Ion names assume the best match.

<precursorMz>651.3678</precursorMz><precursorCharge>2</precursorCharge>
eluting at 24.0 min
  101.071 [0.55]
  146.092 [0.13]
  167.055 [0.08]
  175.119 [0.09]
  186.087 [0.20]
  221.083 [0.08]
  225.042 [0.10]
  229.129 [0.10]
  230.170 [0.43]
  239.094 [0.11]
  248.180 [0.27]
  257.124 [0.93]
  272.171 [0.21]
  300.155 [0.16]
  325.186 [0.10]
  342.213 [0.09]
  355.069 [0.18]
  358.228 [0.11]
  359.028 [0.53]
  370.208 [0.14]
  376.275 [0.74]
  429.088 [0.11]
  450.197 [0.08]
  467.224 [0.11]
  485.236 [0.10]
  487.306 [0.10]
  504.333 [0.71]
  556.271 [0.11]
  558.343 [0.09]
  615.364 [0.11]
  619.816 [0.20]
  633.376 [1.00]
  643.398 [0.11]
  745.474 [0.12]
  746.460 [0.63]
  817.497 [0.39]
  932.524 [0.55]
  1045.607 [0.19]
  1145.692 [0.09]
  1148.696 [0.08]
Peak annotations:
* 376.28 = y1
* 504.33 = y2
* 633.38 = y3
* 746.46 = y4
* 817.50 = y5
* 932.52 = y6
* 1045.61 = y7
* 257.12 = b3
* 370.21 = b4
* 485.24 = b5
* 556.27 = b6
* 487.31 = y2-NH3
* 615.36 = y3-H2O
* 467.22 = b5-H2O
* 101.07 = a2
* 229.13 = a3
* 342.21 = a4
* 186.09 = internal GQ
* 300.16 = internal LDA
* 230.17 = intact tag
Putative peptide: AGQLDALEQK[+229.1629]
Probability: 0.99
Not ruled out: none close
Mods: a TMT 6/10/11-plex tag on K10
Formula: C53[13C]4H97N14[15N]O19
Calculated monoisotopic mass: 1300.7190 Da
Precursor mass error: +1.6 ppm
Share of listed intensity explained: 72%
Backbone bonds with an ion: 7 of 9
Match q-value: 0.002
Observed mass: 1300.721 Da

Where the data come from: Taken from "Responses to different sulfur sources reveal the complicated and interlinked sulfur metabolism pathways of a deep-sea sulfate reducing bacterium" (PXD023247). The analysed material came from Oceanidesulfovibrio marinus. The digesting enzyme was trypsin. Which instrument and fragmentation? Q Exactive Plus and HCD.